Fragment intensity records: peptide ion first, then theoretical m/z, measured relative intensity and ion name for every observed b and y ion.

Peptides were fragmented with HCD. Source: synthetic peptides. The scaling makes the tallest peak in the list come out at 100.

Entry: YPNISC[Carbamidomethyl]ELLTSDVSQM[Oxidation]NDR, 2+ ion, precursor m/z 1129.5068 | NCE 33
175.1190 70 y1+
261.1234 44 b2+
375.1663 86 b3+
488.2504 38 b4+
575.2824 22 b5+
679.2828 15 y5+
766.3148 25 y6+
865.3832 42 y7+
980.4102 15 y8+
1067.4423 46 y9+
1168.4899 100 y10+
1281.5740 71 y11+
1394.6581 36 y12+
1523.7006 21 y13+

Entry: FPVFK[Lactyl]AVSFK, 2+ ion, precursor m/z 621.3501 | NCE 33
147.1128 21 y1+
245.1284 37 b2+
294.1812 14 y2+
344.1969 17 b3+
381.2133 31 y3+
449.7553 7 y7++
480.2816 16 y4+
491.2653 3 b4+
499.2895 3 y8++
547.8159 59 y9++
551.3188 26 y5+
691.3813 5 b5+
751.4349 32 y6+
762.4185 6 b6+
861.4869 1 b7+
898.5033 100 y7+
948.5189 2 b8+
997.5717 59 y8+
1094.6245 19 y9+

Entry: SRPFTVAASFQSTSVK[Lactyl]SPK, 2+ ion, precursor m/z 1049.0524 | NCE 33
147.1128 22 y1+
244.1404 15 b2+
244.1656 100 y2+
331.1976 65 y3+
459.2456 2 b9++
488.2616 4 b4+
531.3137 34 y4+
589.3093 3 b5+
596.8091 7 b11++
630.3821 8 y5+
640.3251 8 b12++
688.3777 11 b6+
717.4141 8 y6+
759.4148 12 b7+
818.4618 7 y7+
830.4519 18 b8+
883.9572 2 b16++
905.4938 8 y8+
917.4839 14 b9+
927.4733 2 b17++
927.4858 2 y17++
975.9996 1 b18++
1033.5524 4 y9+
1064.5524 18 b10+
1180.6208 3 y10+
1192.6110 19 b11+
1267.6528 7 y11+
1279.6429 8 b12+
1338.6899 7 y12+
1380.6907 11 b13+
1409.7271 9 y13+
1467.7227 16 b14+
1508.7955 4 y14+
1566.7911 32 b15+
1609.8431 3 y15+
1766.9072 23 b16+
1853.9392 38 b17+
1853.9644 38 y17+

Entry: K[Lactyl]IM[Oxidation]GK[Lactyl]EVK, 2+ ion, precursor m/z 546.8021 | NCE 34
147.1128 63 y1+
246.1812 20 y2+
314.2074 29 b2+
375.2238 8 y3+
518.2643 6 b4+
575.3399 6 y4+
632.3614 40 y5+
718.3804 4 b5+
779.3968 100 y6+
847.4230 4 b6+
892.4808 27 y7+

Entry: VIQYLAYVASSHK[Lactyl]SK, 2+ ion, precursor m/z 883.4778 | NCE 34
147.1128 10 y1+
213.1598 34 b2+
234.1448 9 y2+
341.2183 100 b3+
434.2609 29 y3+
504.2816 31 b4+
571.3198 25 y4+
617.3657 6 b5+
658.3519 18 y5+
688.4028 5 b6+
745.3839 32 y6+
777.4016 4 y13++
816.4210 59 y7+
851.4662 2 b7+
915.4894 44 y8+
950.5346 13 b8+
1078.5527 54 y9+
1149.5898 58 y10+
1262.6740 24 y11+
1425.7373 12 y12+

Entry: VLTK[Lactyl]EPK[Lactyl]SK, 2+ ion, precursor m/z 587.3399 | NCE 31
147.1128 13 y1+
213.1598 52 b2+
234.1448 12 y2+
314.2074 11 b3+
322.1867 1 b5++
430.7398 12 y6++
434.2609 5 y3+
481.2637 55 y7++
514.3235 3 b4+
531.3137 100 y4+
537.8057 10 y8++
660.3563 33 y5+
740.4189 1 b6+
860.4724 32 y6+
961.5201 80 y7+
1074.6041 7 y8+

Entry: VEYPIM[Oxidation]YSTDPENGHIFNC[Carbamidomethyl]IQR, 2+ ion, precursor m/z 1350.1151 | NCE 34
175.1190 66 y1+
229.1183 100 b2+
303.1775 30 y2+
1144.5680 34 y9+

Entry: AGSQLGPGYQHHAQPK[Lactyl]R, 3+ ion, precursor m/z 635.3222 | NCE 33
129.0659 8 b2+
175.1190 7 y1+
216.0979 18 b3+
344.1565 9 b4+
404.7249 4 y6++
457.2405 4 b5+
472.2878 24 y3+
473.2543 5 y7++
514.2620 1 b6+
537.2836 2 y8++
600.3464 6 y4+
611.3148 2 b7+
618.8152 5 y9++
647.3260 8 y10++
671.3835 24 y5+
695.8524 56 y11++
724.3631 100 y12++
780.9052 33 y13++
808.4424 27 y6+
844.9344 1 y14++
916.9612 1 y16++
945.5013 19 y7+
1073.5599 6 y8+
1236.6232 1 y9+
1293.6447 3 y10+
1447.7189 1 y12+

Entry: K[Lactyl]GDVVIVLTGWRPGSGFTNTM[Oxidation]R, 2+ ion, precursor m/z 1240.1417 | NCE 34
175.1190 100 y1+
373.1718 89 b3+
472.2402 59 b4+
571.3086 56 b5+
684.3926 53 b6+
1083.4888 31 y10+
1396.7947 28 b12+

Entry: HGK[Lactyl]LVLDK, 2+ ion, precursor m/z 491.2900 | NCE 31
147.1128 100 y1+
195.0876 32 b2+
254.6475 5 b4++
262.1397 90 y2+
304.1818 12 b5++
360.7238 3 b6++
375.2238 39 y3+
395.2037 35 b3+
418.2372 2 b7++
422.7606 1 y7++
474.2922 21 y4+
508.2878 54 b4+
587.3763 9 y5+
607.3562 70 b5+
720.4403 40 b6+
787.4924 14 y6+
835.4672 44 b7+
844.5139 50 y7+